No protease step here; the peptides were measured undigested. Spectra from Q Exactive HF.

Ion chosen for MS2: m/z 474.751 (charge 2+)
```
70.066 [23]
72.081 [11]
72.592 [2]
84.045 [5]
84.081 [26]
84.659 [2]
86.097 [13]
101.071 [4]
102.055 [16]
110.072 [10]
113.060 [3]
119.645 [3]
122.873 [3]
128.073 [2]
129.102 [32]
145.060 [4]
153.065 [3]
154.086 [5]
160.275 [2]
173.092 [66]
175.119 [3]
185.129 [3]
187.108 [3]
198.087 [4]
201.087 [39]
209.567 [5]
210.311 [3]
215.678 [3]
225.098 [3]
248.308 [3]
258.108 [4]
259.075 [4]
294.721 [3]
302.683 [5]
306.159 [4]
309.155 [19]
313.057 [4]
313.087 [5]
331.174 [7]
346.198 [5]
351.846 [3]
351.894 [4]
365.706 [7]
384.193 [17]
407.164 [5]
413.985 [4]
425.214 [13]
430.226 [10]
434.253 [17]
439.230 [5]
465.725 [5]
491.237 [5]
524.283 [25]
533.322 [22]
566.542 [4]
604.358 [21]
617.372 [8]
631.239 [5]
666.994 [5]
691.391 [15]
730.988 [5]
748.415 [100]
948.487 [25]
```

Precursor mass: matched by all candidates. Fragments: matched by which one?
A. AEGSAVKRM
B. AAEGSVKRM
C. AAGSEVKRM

The answer is A, AEGSAVKRM.

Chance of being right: 0.99
Ions assigned: 306.159 [y2+ +RM] | 434.253 [y3+ +K] | 533.322 [y4+ +V] | 604.358 [y5+ +A] | 302.683 [y5++] | 691.391 [y6+ +S] | 346.198 [y6++] | 748.415 [y7+ +G] | 439.230 [y8++ +E] | 201.087 [b2+ +AE] | 258.108 [b3+ +G] | 365.706 [y7-H2O++] | 430.226 [y8-H2O++] | 173.092 [a2+] | 948.487 [precursor+] | 145.060 [internal-GS] | 72.081 [Imm-V] | 84.045 [Imm-E-H2O] | 84.081 [Imm-K-NH3] | 102.055 [Imm-E]